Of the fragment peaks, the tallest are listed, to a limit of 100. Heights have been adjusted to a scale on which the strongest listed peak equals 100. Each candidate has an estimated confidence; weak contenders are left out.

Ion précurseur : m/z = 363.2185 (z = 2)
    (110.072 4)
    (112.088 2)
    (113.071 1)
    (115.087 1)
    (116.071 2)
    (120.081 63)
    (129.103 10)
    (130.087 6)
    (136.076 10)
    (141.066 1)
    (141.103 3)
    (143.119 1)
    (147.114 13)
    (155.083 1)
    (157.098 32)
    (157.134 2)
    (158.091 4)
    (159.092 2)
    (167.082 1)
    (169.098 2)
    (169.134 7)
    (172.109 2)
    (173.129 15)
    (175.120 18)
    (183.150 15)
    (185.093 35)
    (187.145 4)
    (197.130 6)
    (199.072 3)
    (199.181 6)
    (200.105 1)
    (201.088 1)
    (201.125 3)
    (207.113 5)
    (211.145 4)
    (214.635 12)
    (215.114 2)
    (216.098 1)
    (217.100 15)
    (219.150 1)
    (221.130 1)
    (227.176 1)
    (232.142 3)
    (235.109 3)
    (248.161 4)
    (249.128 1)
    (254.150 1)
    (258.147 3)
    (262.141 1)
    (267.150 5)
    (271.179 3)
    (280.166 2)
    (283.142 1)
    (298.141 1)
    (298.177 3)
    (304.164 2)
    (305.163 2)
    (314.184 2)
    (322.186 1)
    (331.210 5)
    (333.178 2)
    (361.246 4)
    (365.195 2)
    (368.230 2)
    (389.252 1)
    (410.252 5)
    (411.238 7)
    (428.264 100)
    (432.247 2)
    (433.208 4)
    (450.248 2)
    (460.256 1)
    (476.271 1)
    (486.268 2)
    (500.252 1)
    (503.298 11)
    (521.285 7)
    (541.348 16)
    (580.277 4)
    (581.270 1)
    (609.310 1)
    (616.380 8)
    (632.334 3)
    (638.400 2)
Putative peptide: SPIPVGR
Probability: 80%
Alternative assignments: SPLPVGR - 15%
Mass alone cannot separate the I and L versions.
Precursor neutral mass: 724.422 Da
Fragment matches for the first candidate:
112.088,imm R-NH3
157.098,a2
158.091,y1-NH3
167.082,b2-H2O
169.134,PV-CO internal
175.120,y1
183.150,PI-CO internal
185.093,b2
197.130,PV internal
211.145,PI internal
214.635,y4^2
215.114,y2-NH3
232.142,y2
254.150,PVG internal
271.179,y5^2
280.166,b3-H2O
298.177,b3
314.184,y3-NH3
331.210,y3
410.252,y4-H2O
411.238,y4-NH3
428.264,y4
541.348,y5
638.400,y6

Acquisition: Digested with trypsin. Fragmentation | HCD.